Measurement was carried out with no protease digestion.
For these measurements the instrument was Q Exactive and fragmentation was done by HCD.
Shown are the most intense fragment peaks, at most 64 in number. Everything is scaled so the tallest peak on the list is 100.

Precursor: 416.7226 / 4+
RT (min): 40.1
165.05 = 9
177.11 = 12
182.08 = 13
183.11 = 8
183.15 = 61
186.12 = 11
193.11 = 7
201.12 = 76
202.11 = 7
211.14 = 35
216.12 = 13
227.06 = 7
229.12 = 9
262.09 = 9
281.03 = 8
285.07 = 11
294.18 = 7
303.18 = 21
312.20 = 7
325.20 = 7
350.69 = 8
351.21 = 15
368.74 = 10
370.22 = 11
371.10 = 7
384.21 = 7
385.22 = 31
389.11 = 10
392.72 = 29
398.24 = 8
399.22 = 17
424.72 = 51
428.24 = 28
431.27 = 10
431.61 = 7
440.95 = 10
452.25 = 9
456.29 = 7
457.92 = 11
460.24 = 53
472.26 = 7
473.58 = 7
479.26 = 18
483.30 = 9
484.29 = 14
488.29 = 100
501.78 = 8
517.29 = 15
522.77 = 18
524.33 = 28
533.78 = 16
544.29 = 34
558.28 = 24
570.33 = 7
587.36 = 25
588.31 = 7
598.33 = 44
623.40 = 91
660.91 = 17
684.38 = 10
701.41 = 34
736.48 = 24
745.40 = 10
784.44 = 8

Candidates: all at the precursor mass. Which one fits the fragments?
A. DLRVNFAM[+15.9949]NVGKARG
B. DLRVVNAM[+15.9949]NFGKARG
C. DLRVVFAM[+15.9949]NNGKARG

A, namely DLRVNFAM[+15.9949]NVGKARG. Ion matches (b and y): 17 for A, 8 for B and 8 for C.

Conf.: 99%
Labelled peaks: int GK = 186.12 | b3++ = 193.11 | a2 = 201.12 | b2 = 229.12 | int M[+15.9949]N = 262.09 | y6++ = 294.18 | y3 = 303.18 | y7++ = 351.21 | int RVN = 370.22 | b3 = 385.22 | y8-CH4SO++ = 392.72 | y8++ = 424.72 | y9-CH4SO++ = 428.24 | y4 = 431.27 | a4 = 456.29 | y9++ = 460.24 | y13+++ = 479.26 | int LRVN = 483.30 | b4 = 484.29 | y5 = 488.29 | y10-CH4SO++ = 501.78 | int RVNF = 517.29 | y10++ = 533.78 | y6-NH3 = 570.33 | y6 = 587.36 | b5 = 598.33 | y7-NH3 = 684.38 | y7 = 701.41 | b6 = 745.40 | y8-CH4SO = 784.44